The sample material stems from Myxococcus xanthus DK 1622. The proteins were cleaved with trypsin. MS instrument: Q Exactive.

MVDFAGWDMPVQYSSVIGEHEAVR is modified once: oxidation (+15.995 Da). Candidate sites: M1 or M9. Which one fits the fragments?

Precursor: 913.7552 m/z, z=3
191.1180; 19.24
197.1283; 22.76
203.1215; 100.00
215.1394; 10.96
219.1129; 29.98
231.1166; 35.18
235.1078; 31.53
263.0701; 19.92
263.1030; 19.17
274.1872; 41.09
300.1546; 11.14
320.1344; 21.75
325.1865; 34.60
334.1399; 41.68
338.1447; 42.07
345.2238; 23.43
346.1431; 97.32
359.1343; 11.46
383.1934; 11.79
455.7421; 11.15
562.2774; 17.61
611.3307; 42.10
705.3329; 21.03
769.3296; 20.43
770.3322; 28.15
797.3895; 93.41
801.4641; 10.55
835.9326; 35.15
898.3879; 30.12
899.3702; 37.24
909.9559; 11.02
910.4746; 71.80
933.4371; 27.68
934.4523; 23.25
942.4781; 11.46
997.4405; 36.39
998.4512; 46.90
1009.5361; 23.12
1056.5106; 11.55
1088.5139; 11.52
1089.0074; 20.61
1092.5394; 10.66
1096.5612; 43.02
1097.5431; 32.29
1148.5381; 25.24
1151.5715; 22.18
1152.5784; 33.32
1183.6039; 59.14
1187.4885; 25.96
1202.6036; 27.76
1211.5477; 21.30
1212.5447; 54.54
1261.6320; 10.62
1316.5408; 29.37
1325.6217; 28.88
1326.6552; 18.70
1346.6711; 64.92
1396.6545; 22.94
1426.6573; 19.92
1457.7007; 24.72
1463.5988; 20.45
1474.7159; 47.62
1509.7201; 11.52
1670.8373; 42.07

The modification is assigned to M9: MVDFAGWDM[Oxidation]PVQYSSVIGEHEAVR. Judged by b2 at 231.1166, b3 at 346.1431 and y19^2+ at 1088.5139, the fit is to M9 and not to M1.

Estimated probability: 0.98
Peaks accounted for:
- int(FA-28), 191.1180
- int(PV), 197.1283
- a2, 203.1215
- int(FA), 219.1129
- b2, 231.1166
- int(DF-28), 235.1078
- int(DM[Oxidation]), 263.0701
- int(DF), 263.1030
- y2, 274.1872
- int(IGE), 300.1546
- int(HEA-18), 320.1344
- int(PVQ), 325.1865
- int(DFA), 334.1399
- int(HEA), 338.1447
- y3, 345.2238
- b3, 346.1431
- int(GWD), 359.1343
- y8^2+, 455.7421
- y5, 611.3307
- y7, 797.3895
- y15^2+, 835.9326
- y8, 910.4746
- y9, 1009.5361
- y19-64^2+, 1056.5106
- y19^2+, 1088.5139
- y19^2+ M+1, 1089.0074
- y10, 1096.5612
- y11, 1183.6039
- y12, 1346.6711
- y13-17, 1457.7007
- y13, 1474.7159
- y15, 1670.8373